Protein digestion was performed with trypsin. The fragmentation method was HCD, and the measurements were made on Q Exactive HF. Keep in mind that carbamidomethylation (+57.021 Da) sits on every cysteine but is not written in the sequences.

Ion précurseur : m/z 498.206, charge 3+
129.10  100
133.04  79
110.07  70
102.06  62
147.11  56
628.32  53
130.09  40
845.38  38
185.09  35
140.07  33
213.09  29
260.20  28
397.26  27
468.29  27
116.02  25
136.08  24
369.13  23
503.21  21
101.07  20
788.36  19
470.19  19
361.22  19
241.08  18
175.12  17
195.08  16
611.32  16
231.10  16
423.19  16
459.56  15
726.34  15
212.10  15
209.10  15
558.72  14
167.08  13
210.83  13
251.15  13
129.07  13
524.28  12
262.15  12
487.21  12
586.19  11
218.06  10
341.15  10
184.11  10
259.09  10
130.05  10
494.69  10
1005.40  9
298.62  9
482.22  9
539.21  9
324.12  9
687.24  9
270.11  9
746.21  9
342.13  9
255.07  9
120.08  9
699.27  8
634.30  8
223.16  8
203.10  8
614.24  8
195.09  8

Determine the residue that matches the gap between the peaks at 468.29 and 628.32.
Subtraction gives 160.03, which matches the residue mass of cysteine (C) with carbamidomethylation (160.03).

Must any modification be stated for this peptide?
Modifications to report: none.

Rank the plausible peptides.
  QTEECGCCAHIK, 99%

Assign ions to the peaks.
101.07,a(1)
102.06,imm. E
110.07,imm. H
129.10,y(1)-H2O
130.09,y(1)-NH3
133.04,imm. C(cam)
147.11,y(1)
203.10,int. TE-CO
209.10,int. AH
212.10,b(2)-H2O
213.09,b(2)-NH3
218.06,int. CG
223.16,int. HI-CO
231.10,int. TE
241.08,int. EE-H2O
251.15,int. HI
259.09,int. EE
260.20,y(2)
341.15,b(3)-H2O
342.13,b(3)-NH3
369.13,int. CAH
397.26,y(3)
423.19,y(7) 2+
468.29,y(4)
470.19,b(4)-H2O
482.22,int. CAHI
494.69,y(8)-NH3 2+
503.21,y(8) 2+
558.72,y(9)-H2O 2+
628.32,y(5)
687.24,b(6)-H2O
788.36,y(6)
845.38,y(7)
1005.40,y(8)

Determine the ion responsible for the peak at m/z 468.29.
At m/z 468.29: y(4), corresponding to the last 4 residues (AHIK), charge 1+.

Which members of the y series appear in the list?
y1, y2, y3, y4, y5, y6, y7 and y8.

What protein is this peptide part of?
Uncharacterized protein LOC116291488 isoform X1 (LOC116291488, A0A6P8HPD7, Actinia tenebrosa), residues 43 to 54.

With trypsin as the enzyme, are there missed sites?
Zero missed sites.